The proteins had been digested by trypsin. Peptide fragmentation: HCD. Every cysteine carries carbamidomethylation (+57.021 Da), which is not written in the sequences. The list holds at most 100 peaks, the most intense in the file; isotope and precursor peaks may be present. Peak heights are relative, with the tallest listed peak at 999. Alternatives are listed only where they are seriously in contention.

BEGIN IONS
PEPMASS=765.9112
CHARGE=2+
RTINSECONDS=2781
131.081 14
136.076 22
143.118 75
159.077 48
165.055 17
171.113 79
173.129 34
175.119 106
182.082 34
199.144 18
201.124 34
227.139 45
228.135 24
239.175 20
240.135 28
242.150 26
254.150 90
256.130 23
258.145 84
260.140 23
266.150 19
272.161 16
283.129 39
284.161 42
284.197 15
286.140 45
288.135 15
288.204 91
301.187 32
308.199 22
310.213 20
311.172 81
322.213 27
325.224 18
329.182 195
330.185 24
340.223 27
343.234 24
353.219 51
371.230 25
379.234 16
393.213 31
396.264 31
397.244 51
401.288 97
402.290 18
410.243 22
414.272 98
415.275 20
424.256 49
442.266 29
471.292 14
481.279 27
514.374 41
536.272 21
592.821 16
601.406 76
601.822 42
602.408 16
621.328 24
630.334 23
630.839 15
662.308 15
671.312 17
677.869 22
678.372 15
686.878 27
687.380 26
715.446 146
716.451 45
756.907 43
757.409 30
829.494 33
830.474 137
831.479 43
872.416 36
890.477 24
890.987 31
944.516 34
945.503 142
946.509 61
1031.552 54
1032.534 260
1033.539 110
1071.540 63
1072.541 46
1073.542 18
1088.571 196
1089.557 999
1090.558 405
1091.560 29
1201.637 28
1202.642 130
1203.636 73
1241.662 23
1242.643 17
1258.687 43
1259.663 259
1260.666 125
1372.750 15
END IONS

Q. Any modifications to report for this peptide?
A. Yes, the peptide is modified: deamidation on N9.

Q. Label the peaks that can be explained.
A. 1089.557 y10, 1090.558 y10 M+1, 1032.534 y9, 1259.663 y12, 329.182 b4, 715.446 y6, 945.503 y8, 830.474 y7, 1202.642 y11, 1260.666 y12 M+1, 1033.539 y9 M+1, 175.119 y1, 414.272 a5, 401.288 y3, 288.204 y2, 254.150 b3-H2O, 258.145 int(SLG), 311.172 b4-H2O, 171.113 int(LG), 601.406 y5, 143.118 int(LG-CO), 1203.636 y11 M+1, 1071.540 y10-H2O, 946.509 y8 M+1, 424.256 b5-H2O, 159.077 b2, 1072.541 y10-H2O M+1, 716.451 y6 M+1, 831.479 y7 M+1, 756.907 precursor-H2O^2+, 601.822 y11^2+, 514.374 y4, 201.124 int(SL), 173.129 int(SL-CO), 301.187 a4, 757.409 precursor-H2O^2+ M+1, 442.266 b5, 1091.560 y10 M+2, 240.135 int(SLG-H2O), 686.878 y13^2+, 481.279 b6-H2O, 687.380 y13^2+ M+1, 371.230 int(SLGL), 330.185 b4 M+1, 228.135 int(GLG), 621.328 y12-H2O^2+, 1241.662 y12-H2O, 630.334 y12^2+, 677.869 y13-H2O^2+, 536.272 y10-H2O^2+, 415.275 a5 M+1, 1073.542 y10-H2O M+2, 402.290 y3 M+1, 1242.643 y12-NH3, 272.161 b3, 602.408 y5 M+1, 592.821 y11-H2O^2+, 678.372 y13-H2O^2+ M+1, 284.197 int(LGL), 1372.750 y13, 630.839 y12^2+ M+1, 131.081 a2

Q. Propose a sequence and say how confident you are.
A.
- ASLGLGSDN(deam)NSLLLR 0.98

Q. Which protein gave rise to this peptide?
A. Protocadherin alpha-C1 (PCDHAC1, Q9H158), residues 758 to 772.

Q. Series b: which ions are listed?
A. b2, b3, b4 and b5.

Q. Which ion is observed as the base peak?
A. The m/z 1089.557 peak is y10, meaning the last 10 residues (GSDNNSLLLR), charge 1+.

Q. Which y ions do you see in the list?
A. y1, y2, y3, y4, y5, y6, y7, y8, y9, y10, y11, y12 and y13.